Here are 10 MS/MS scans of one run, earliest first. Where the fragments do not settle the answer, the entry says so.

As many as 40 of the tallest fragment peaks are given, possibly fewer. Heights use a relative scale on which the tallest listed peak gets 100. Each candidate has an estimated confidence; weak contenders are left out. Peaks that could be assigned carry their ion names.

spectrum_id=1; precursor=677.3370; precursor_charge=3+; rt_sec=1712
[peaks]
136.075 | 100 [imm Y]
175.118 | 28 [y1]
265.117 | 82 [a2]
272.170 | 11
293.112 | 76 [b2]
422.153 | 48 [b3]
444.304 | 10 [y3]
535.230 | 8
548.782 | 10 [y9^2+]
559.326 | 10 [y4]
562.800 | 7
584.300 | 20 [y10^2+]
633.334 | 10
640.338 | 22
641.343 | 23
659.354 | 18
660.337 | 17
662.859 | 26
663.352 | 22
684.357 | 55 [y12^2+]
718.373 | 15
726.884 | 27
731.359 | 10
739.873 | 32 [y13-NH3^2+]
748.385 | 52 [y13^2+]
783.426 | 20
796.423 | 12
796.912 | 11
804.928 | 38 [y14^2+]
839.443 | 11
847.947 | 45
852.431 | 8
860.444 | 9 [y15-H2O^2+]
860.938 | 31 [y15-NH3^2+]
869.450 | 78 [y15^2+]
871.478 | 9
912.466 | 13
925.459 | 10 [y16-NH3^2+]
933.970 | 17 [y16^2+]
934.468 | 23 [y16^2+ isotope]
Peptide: YEELQSLAGK[+43.0058]HGDDLRR
How sure: 85%
Matched intensity: 68% | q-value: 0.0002 | Residues whose order the peaks leave open: S6-L7, G9-D13, L15-R16

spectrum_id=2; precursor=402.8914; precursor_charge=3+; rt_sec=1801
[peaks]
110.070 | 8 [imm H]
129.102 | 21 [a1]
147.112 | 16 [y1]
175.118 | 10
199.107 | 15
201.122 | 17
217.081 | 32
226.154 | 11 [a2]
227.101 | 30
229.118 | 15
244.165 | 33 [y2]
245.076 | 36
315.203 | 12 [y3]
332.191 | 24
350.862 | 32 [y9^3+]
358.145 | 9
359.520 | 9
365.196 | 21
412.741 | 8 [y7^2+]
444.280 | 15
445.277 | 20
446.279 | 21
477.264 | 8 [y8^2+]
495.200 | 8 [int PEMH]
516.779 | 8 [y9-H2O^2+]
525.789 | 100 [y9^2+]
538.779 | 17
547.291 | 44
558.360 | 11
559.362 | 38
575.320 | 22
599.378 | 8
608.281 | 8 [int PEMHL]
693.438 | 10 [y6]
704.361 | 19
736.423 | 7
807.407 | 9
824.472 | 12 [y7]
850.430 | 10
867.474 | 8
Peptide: [+43.0058]-IPEMHLKAPK
How sure: 70%
Lower-ranked matches: IPEMHLK[+43.0058]APK [10%]
The doubt is over which residue is modified.

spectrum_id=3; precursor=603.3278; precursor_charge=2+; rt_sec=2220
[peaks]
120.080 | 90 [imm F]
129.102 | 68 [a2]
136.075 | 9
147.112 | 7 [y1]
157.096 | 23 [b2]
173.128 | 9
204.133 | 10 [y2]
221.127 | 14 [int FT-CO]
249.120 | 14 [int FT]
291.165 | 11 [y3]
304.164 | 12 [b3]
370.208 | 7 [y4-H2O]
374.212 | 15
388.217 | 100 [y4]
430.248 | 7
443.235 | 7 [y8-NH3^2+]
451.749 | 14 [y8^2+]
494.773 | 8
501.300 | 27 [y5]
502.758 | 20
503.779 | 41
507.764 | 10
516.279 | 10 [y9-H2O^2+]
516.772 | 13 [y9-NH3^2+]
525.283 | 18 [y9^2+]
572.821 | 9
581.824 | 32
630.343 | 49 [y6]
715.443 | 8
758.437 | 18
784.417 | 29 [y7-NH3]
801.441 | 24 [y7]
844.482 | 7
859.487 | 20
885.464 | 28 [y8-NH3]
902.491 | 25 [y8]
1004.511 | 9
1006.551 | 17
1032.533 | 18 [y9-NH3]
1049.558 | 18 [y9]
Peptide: GVFTK[+43.0058]ELPSGK
How sure: 90%
Matched intensity: 73% | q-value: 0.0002 | Residues whose order the peaks leave open: G1-V2

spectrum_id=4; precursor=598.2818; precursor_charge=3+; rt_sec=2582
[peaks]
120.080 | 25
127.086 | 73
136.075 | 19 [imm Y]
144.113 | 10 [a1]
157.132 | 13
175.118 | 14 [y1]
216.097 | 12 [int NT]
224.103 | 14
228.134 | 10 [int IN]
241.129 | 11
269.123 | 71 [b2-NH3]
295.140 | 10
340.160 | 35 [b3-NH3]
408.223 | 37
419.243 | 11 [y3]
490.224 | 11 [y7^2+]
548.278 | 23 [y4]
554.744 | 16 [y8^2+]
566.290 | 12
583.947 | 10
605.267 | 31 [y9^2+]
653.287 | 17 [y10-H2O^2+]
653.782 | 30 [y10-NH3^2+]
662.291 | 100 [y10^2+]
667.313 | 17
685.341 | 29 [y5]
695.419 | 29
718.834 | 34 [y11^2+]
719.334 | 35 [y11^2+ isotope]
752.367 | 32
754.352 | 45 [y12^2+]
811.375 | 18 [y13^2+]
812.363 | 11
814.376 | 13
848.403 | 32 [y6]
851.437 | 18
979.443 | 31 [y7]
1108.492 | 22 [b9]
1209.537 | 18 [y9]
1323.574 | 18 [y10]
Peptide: K[+43.0058]NAINTEMYHEIMR
How sure: 90%
Matched intensity: 68% | Residues whose order the peaks leave open: I12-M13

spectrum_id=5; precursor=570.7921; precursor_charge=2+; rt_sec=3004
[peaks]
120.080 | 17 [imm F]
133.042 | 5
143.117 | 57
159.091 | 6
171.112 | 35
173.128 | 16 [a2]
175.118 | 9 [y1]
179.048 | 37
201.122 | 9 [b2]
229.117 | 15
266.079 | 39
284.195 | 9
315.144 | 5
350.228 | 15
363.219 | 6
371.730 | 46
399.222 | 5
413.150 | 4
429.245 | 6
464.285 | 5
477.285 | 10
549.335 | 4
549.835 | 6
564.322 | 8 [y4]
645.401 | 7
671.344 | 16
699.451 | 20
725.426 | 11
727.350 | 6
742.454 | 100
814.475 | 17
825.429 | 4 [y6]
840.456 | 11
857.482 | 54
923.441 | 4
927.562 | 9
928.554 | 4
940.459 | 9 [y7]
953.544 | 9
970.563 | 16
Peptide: SLDNFFAK[+43.0058]R
How sure: 40%

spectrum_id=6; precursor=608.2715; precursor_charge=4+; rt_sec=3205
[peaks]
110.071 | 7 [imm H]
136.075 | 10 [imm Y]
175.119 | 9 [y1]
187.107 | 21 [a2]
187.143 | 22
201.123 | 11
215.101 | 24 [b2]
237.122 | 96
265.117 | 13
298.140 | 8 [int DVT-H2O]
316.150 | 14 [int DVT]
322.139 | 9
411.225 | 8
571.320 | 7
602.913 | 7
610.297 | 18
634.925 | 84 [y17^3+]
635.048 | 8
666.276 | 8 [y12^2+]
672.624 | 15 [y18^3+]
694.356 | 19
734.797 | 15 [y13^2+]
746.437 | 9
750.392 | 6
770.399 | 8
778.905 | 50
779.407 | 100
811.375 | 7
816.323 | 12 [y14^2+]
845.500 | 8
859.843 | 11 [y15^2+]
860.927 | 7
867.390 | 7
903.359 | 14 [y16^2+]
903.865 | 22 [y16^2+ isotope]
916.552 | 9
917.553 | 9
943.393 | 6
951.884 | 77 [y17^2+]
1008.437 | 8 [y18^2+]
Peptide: VDVTLPSSYHGAVC[+57.0215]GLC[+57.0215]GNMDR + a sodium ion in place of a proton (+21.982 Da) (site open)
How sure: 40%

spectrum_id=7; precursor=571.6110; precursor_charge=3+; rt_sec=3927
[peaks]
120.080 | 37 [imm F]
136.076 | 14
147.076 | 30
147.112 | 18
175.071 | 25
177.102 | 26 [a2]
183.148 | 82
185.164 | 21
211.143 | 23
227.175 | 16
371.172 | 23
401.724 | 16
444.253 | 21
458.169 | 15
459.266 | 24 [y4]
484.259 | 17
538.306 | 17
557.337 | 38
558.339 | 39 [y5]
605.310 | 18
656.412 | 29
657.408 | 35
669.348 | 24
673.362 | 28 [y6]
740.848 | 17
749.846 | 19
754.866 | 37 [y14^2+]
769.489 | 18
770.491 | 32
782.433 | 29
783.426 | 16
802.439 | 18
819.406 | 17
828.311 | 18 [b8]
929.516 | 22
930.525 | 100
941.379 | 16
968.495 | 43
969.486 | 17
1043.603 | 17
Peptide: GFGTDEQAIVDVVANR, carrying a sodium ion in place of a proton (+21.982 Da) at an undetermined site
How sure: 40%

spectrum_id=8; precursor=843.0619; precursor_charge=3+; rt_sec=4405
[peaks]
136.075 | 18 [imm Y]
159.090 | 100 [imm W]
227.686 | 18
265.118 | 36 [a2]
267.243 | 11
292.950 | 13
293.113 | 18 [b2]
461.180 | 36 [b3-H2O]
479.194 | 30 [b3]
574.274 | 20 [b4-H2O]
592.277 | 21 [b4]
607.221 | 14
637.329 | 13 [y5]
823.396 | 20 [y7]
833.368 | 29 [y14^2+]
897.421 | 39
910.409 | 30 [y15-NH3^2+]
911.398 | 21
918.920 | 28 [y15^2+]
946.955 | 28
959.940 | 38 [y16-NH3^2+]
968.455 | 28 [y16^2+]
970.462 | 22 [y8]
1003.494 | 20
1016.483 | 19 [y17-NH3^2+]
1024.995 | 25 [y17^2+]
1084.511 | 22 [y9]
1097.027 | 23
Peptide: EYWLVK[+43.0058]NSWGHNFGEEGYIR
How sure: 35%

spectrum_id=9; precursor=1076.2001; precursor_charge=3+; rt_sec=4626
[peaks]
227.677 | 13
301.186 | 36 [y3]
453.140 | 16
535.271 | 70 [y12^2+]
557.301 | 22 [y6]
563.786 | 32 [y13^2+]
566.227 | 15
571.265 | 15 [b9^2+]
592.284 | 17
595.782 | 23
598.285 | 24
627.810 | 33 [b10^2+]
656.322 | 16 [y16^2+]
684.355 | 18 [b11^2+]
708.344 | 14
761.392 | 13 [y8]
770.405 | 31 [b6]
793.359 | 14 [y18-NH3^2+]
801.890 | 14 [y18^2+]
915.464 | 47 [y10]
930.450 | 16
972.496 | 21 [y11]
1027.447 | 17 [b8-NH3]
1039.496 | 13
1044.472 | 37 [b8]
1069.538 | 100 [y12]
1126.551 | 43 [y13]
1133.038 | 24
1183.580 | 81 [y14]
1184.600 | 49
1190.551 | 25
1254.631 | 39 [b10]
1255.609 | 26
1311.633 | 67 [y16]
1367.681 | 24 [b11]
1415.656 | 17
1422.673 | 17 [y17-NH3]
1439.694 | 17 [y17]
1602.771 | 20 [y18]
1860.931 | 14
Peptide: K[+43.0058]ELEQVC[+57.0215]NPIISGLYQGAGGPGPGGFGAQGPK
How sure: 85%
Matched intensity: 73% | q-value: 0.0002 | Residues whose order the peaks leave open: K1-V6, C7-N8, S12-L14, G17-A18, P23-G24, G25-F26, G27-Q29, G30-K32

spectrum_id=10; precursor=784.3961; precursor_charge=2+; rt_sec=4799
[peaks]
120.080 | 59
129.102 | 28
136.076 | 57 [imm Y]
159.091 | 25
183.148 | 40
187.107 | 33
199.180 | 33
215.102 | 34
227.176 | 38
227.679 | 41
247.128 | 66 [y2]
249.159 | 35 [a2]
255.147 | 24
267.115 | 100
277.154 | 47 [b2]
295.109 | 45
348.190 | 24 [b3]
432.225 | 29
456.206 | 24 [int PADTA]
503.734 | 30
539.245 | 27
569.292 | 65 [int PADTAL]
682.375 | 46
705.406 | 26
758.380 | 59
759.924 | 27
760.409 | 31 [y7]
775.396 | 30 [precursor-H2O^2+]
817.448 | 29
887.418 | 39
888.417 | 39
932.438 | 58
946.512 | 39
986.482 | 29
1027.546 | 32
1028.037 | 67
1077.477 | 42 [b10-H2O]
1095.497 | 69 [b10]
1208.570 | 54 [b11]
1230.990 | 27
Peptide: LYAYEPADTALLLD
How sure: 85%
Matched intensity: 33% | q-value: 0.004 | Residues whose order the peaks leave open: L1-Y2, Y4-A7, D8-A10, L13-D14

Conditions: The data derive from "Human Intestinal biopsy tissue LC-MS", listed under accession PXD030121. The analysed material came from Homo sapiens. The sample: material: colon biopsy tissue; clinical group: severe ulcerative colitis; treatment: none (no infliximab history). Proteins were proteolysed with trypsin. Fragmentation: HCD; instrument: Orbitrap Exploris 480.